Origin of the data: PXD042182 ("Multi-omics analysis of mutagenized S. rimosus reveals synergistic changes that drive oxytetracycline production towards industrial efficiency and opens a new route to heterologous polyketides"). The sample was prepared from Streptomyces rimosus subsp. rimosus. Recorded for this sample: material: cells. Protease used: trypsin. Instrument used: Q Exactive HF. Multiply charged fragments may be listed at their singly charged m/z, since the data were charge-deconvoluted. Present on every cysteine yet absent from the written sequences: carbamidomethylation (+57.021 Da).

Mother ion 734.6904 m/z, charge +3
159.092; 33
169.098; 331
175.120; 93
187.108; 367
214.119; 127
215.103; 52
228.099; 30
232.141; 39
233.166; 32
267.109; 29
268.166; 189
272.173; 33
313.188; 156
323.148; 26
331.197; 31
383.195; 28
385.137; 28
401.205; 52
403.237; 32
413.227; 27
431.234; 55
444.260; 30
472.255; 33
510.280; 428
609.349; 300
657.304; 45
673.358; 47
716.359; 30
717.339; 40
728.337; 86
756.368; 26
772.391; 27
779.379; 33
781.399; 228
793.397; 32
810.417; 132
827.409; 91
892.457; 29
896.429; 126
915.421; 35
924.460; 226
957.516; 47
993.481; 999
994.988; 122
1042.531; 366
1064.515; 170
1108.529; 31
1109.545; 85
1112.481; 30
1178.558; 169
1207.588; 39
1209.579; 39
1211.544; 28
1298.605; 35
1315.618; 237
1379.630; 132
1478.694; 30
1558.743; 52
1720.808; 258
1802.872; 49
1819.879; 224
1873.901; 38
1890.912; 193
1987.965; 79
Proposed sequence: DVPAVYLEHNAPDGDVPHTR
Confidence in the match: high, 99%
Elemental formula: C96H144N28O32
Error: -0.4 ppm
Intensity explained: 65%
Bonds covered: 16 of 19
Organism: Streptomyces rimosus
Residues the ladder does not order: D1-V2, L7-E8, H18-T19
Assigned peaks:
ion	m/z
y1	175.120
y3	413.227
y4	510.280
y5	609.349
y7	781.399
y8	896.429
y9	993.481
y10	1064.515
y11	1178.558
y12	1315.618
y14(2+)	779.379
y15	1720.808
y16	1819.879
y17	1890.912
y18	1987.965
b2	215.103
b4	383.195
b14	1478.694
y17-NH3	1873.901
a2	187.108
internal-PA	169.098
internal-EH	267.109
internal-VPA	268.166
internal-HNA	323.148
internal-PDGD	385.137
internal-PAVYLE	673.358